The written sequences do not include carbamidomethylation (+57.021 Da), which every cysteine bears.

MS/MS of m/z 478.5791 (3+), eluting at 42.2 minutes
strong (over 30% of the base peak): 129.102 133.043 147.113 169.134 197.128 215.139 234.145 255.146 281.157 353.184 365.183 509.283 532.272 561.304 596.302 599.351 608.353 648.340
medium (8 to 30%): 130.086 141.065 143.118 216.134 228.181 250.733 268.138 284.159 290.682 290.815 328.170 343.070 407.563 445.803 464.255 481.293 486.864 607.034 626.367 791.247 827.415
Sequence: ELQRVCSPVMSK
ID confidence: 99%
Next best: none
PTMs: only the fixed ones; Molecular formula: C59H104N18O19S2; Theoretical neutral mass: 1432.7167 Da; Intensity explained: 80%; Precursor neutral mass: 1432.715 Da; Stretches of unproven order: E1-L2, R4-V5
Peak labels:
m/z 129.102: y1-H2O
m/z 130.086: y1-NH3
m/z 133.043: immonium C(cam)
m/z 147.113: y1
m/z 169.134: internal PV-CO
m/z 197.128: internal PV
m/z 215.139: a2
m/z 216.134: y2-H2O
m/z 234.145: y2
m/z 255.146: b4-H2O^2
m/z 281.157: y5^2
m/z 284.159: internal SPV
m/z 328.170: internal PVM
m/z 353.184: b3-H2O
m/z 365.183: y3
m/z 464.255: y4
m/z 509.283: b4-H2O
m/z 532.272: y9^2
m/z 561.304: y5
m/z 596.302: y10^2
m/z 608.353: b5-H2O
m/z 626.367: b5
m/z 648.340: y6

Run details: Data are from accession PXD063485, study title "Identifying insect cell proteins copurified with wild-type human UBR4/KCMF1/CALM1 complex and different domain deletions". Organism of origin: Trichoplusia ni. Conditions of this sample: strain: High Five cells; material: purified recombinant human UBR4/KCMF1/CALM1 complex with copurified insect proteins; extract: HisTrap affinity and size-exclusion purification. The peptides result from digestion with trypsin. The peptide ions were fragmented by HCD; the mass spectrometer was Orbitrap Exploris 480.